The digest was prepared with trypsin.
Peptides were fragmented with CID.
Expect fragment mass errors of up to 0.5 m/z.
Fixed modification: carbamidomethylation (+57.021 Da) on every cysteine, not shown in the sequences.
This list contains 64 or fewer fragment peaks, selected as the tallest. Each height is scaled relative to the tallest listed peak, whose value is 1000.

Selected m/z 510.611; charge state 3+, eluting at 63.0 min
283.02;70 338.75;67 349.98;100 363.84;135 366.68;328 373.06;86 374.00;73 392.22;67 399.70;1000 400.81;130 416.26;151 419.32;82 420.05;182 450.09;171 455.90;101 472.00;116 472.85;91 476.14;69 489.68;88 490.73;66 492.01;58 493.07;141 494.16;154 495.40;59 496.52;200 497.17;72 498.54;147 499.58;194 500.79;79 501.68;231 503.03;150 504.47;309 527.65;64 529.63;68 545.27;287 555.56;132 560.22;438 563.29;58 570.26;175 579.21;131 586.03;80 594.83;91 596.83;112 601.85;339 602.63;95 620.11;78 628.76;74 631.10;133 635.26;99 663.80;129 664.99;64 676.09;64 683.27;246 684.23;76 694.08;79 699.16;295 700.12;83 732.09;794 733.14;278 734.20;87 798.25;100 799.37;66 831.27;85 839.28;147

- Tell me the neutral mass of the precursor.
  1528.811 Da, where the mass equals 3 times (m/z − 1.00728).

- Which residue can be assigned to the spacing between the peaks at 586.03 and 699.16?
  A difference of 113.13 is observed; it matches leucine or isoleucine (L/I), residue mass 113.08.

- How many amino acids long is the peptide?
  Peptide length = 15 residues.

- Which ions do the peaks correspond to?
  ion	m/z
y5	503.03
y6 +Q	631.10
y7 +T	732.09
y7++	366.68
y8 +V	831.27
y8++	416.26
y10++ +NL	529.63
y12++ +VV	628.76
b4	373.06
b5 +V	472.00
b6 +N	586.03
b7 +L	699.16
b7++	349.98
b8 +V	798.25
b8++	399.70
b9++ +T	450.09
b12++ +QEL	635.26
b13++ +G	663.80
y11++ or b11++	579.21
precursor-H2O+++	504.47
b7 isotope	700.12
y7 isotope	733.14
b8 isotope	799.37

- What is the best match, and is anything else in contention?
  SGEVVNLVTQELGGK
Match confidence: high
Not ruled out: none

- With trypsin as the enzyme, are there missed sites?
  There are none.